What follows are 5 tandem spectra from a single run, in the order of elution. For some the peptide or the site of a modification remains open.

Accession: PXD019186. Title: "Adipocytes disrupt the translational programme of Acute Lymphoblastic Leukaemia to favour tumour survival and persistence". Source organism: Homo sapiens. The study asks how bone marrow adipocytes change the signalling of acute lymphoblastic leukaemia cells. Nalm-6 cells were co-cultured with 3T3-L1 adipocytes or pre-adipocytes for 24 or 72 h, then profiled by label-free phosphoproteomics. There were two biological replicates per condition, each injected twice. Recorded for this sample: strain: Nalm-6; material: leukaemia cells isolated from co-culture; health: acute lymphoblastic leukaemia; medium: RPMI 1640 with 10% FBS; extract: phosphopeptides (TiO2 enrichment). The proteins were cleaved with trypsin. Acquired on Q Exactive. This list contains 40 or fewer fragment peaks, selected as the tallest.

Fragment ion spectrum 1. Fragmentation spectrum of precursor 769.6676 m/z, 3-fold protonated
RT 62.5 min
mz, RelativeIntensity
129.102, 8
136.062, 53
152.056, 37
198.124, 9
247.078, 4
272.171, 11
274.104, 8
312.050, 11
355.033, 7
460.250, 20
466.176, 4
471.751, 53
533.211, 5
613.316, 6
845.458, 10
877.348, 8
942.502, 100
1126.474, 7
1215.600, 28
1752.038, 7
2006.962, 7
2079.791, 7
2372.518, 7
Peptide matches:
#1 S[Phospho]KSPASTSSVN[Deamidated]GT[Phospho]PGSQLSTPR - 50%
#2 S[Phospho]KS[Phospho]PASTSSVNGTPGSQLSTPR picked at isotope +1 - 5%
Ions assigned for the first candidate: b2-H3PO4 (198.124) | y2 (272.171) | y4 (460.250) | y9(2+) (471.751) | b5-H2O (533.211) | y8 (845.458) | y9 (942.502)

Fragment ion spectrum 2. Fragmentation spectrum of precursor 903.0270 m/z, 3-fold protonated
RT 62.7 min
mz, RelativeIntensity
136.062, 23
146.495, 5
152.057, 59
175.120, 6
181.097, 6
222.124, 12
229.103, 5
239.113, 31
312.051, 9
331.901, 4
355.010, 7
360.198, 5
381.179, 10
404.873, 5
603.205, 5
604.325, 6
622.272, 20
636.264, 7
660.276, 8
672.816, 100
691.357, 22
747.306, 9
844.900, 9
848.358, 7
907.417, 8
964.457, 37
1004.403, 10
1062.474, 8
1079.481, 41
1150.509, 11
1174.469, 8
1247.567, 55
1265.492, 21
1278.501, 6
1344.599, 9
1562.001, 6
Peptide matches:
#1 SGTNHYSTS[Phospho]SC[Carbamidomethyl]TPPAN[Deamidated]GTDSIMANR - 90%
Ions assigned: y1 (175.120) | y3 (360.198) | internal PPAN[Deamidated] (381.179) | y5 (604.325) | b6 (660.276) | y13(2+) (672.816) | y6 (691.357) | b7 (747.306) | b8 (848.358) | y8 (907.417) | y9 (964.457) | b10-H3PO4 (1004.403) | y10 (1079.481) | y11 (1150.509) | y21(2+) (1174.469) | y12 (1247.567) | b12-H3PO4 (1265.492)

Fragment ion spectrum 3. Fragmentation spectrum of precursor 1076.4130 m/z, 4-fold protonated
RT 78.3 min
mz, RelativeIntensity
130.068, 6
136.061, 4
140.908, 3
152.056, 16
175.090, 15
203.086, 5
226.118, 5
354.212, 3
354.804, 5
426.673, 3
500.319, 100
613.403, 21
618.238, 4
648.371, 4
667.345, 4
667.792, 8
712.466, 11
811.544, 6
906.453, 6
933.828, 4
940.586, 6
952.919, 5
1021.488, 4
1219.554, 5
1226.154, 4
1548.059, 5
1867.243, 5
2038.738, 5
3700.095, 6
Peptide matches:
#1 MAPPPKEVEEDS[Phospho]EDEEMS[Phospho]EDEEDDSS[Phospho]GEEVVIPQKK - 15%
#2 MAPPPKEVEEDS[Phospho]EDEEMSEDEEDDS[Phospho]S[Phospho]GEEVVIPQKK - 15%
#3 MAPPPKEVEEDS[Phospho]EDEEMS[Phospho]EDEEDDS[Phospho]SGEEVVIPQKK - 15%
#4 MAPPPKEVEEDSEDEEMS[Phospho]EDEEDDS[Phospho]S[Phospho]GEEVVIPQKK - 10%
The fragments leave the site open.
Ions assigned for the first candidate: a2 (175.090) | b2 (203.086) | internal PQ (226.118) | internal PQK (354.212) | y4 (500.319) | y5 (613.403) | internal PPPKEV (648.371) | y6 (712.466) | y7 (811.544) | y8 (940.586)

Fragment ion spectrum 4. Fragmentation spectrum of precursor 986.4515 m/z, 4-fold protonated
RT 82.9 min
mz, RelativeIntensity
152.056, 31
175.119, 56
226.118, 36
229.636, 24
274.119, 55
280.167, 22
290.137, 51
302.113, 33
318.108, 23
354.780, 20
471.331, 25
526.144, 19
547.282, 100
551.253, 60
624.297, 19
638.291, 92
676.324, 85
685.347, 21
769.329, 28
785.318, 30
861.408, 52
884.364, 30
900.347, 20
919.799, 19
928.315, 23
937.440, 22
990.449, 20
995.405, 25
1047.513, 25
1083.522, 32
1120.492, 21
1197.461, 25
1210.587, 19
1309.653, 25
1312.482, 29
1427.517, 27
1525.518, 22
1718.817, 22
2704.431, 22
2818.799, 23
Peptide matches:
#1 NKIEEAPEATPQPSQPGPSS[Phospho]PISLSAEEENAEGEVSR picked at isotope +1 - 25%
#2 NKIEEAPEATPQPS[Phospho]QPGPSSPISLSAEEENAEGEVSR picked at isotope +1 - 10%
#3 NKIEEAPEATPQPSQPGPSSPISLS[Phospho]AEEENAEGEVSR picked at isotope +1 - 5%
#4 NKIEEAPEATPQPSQPGPS[Phospho]SPISLSAEEENAEGEVSR picked at isotope +1 - 5%
The fragments leave the site open.
Ions assigned for the first candidate: y1 (175.119) | b2-NH3 (226.118) | y5 (547.282) | y10-H2O(2+) (551.253) | internal PEATPQ (624.297) | y6 (676.324) | b6 (685.347) | y8 (861.408) | y9 (990.449) | b10 (1083.522)

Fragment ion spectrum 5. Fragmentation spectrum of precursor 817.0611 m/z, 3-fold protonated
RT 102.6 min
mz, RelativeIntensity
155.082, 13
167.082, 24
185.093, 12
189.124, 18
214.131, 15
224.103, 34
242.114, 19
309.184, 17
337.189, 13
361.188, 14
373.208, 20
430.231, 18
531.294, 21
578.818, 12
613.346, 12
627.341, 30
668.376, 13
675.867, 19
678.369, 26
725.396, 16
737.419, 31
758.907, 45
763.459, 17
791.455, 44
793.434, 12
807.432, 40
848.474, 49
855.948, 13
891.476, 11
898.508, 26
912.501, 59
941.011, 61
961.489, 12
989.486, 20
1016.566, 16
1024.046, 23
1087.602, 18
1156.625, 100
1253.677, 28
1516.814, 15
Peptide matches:
#1 IGSGSFGDIY[Phospho]LGANIASGEEVAIK picked at isotope +1 - 15%
#2 IGSGSFGDIYLGANIAS[Phospho]GEEVAIK picked at isotope +1 - 10%
#3 GPPGPYGRPGY[Phospho]KGEIGFPGRPGR - 5%
Ions assigned for the first candidate: y7(2+) (373.208) | y10 (1016.566)